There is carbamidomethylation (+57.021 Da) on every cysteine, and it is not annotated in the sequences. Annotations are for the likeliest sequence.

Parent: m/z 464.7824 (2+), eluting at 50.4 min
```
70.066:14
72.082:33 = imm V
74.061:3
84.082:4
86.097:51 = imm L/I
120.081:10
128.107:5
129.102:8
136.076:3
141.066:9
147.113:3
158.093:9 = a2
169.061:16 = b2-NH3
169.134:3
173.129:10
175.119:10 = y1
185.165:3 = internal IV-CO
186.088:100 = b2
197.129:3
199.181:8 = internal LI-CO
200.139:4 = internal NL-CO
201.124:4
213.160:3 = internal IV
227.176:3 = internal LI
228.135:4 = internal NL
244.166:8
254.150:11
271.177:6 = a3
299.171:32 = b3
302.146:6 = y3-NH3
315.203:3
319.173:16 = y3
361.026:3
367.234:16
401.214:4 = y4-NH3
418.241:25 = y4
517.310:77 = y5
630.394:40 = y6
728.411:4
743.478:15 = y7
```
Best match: ANLIVVGSR [very high, 99%]
Mods: none | Calculated monoisotopic mass: 927.5502 Da | Error: +0.1 ppm | Matched intensity: 79% | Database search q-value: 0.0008 | Measured neutral mass: 927.550 Da

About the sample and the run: Protease: trypsin. Instrument: Q Exactive.